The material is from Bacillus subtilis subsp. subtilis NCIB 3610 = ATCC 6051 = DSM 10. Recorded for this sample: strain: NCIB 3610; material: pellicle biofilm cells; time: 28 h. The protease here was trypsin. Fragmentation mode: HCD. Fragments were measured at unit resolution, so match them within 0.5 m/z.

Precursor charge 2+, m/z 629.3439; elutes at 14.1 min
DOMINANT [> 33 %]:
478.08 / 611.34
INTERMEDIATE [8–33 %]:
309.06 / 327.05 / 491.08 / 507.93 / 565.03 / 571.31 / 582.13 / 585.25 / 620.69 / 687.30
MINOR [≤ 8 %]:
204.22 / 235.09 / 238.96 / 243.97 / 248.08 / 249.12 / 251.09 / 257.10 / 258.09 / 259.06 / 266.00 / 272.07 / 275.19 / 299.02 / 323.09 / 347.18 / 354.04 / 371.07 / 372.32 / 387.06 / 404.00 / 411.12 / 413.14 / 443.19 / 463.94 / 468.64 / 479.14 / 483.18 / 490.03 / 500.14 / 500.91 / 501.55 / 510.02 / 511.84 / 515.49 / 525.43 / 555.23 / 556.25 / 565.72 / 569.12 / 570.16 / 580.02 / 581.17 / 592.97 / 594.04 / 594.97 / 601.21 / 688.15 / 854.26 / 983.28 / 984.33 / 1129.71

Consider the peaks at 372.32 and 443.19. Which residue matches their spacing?
The gap comes to 70.87. The residue that fits is alanine (A), residue mass 71.04.

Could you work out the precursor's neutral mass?
(m/z − 1.00728) × 2 = 1256.673 Da.

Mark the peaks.
243.97 -> b2, 257.10 -> y2-H2O, 258.09 -> y2-NH3, 275.19 -> y2, 354.04 -> b3-H2O, 372.32 -> b3, 387.06 -> y3-NH3, 443.19 -> b4, 491.08 -> y4, 507.93 -> y9++, 565.03 -> y10++, 571.31 -> b5, 687.30 -> y6, 688.15 -> y6 isotope

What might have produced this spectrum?
1. KDQAKPVSEQK, high

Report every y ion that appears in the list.
y2, y4, y6, y9 and y10.

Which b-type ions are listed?
b2, b3, b4 and b5.

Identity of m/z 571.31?
That peak, m/z 571.31, is b5: the first 5 residues (KDQAK), charge 1+.